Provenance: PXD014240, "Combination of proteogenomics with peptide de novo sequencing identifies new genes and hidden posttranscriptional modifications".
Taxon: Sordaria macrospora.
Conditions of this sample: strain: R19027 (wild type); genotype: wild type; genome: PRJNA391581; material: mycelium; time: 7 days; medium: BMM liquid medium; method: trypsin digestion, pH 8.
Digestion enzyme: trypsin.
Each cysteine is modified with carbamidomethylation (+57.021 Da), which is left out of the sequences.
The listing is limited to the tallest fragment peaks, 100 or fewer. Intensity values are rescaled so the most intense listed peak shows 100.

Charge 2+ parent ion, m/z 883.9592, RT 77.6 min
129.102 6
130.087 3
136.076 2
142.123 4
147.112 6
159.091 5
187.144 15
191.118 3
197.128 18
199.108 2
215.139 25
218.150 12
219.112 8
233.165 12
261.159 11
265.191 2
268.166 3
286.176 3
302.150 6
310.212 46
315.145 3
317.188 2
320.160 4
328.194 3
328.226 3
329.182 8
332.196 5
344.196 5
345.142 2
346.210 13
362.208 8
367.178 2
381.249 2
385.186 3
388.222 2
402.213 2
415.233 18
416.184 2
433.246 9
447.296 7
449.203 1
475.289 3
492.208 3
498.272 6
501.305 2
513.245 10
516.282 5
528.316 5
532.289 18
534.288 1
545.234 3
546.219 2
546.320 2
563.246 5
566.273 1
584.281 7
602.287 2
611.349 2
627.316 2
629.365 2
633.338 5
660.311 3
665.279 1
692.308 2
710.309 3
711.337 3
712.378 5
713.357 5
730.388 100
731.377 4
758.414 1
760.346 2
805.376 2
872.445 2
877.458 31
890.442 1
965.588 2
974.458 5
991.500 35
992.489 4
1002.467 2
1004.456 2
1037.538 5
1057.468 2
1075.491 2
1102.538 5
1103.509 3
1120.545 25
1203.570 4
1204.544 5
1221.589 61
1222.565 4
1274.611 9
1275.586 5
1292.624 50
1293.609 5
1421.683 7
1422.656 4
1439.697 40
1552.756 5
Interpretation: LTIFATENFPTWQAK, 0.99
Calculated mass: 1765.9039 Da | Error: -0.0 ppm | Matched intensity: 85% | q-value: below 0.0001 | Residues whose order the peaks leave open: L1-T2
Fragment matches:
730.388,y6
1221.589,y10
1292.624,y11
310.212,b3-H2O
1439.697,y12
991.500,y8
877.458,y7
215.139,b2
1120.545,y9
532.289,y4
197.128,b2-H2O
187.144,a2
346.210,y3
218.150,y2
233.165,internal-IF-CO
261.159,internal-IF
513.245,internal-PTWQ
433.246,internal-TIFA
1274.611,y11-H2O
329.182,y3-NH3
362.208,internal-TIF
219.112,internal-FA
447.296,a4
584.281,internal-PTWQA
129.102,y1-H2O
302.150,internal-FAT-H2O
147.112,y1
332.196,internal-IFA
633.338,y5
1037.538,b9
1275.586,y11-NH3
712.378,y6-H2O
159.091,imm(W)
1102.538,y9-H2O
344.196,internal-TIF-H2O
974.458,y8-NH3
1552.756,y13
1204.544,y10-NH3
528.316,b5-H2O
713.357,y6-NH3
1203.570,y10-H2O
320.160,internal-FAT
1422.656,y12-NH3
475.289,b4
385.186,internal-PTW
315.145,internal-WQ
492.208,internal-TENF
130.087,y1-NH3
711.337,y12-H2O++
1103.509,y9-NH3
191.118,internal-FA-CO
328.226,b3
199.108,internal-PT
367.178,internal-PTW-H2O
602.287,y10-H2O++
872.445,b8-H2O
345.142,internal-TEN
546.320,b5
629.365,b6-H2O
758.414,b7-H2O
449.203,internal-FATE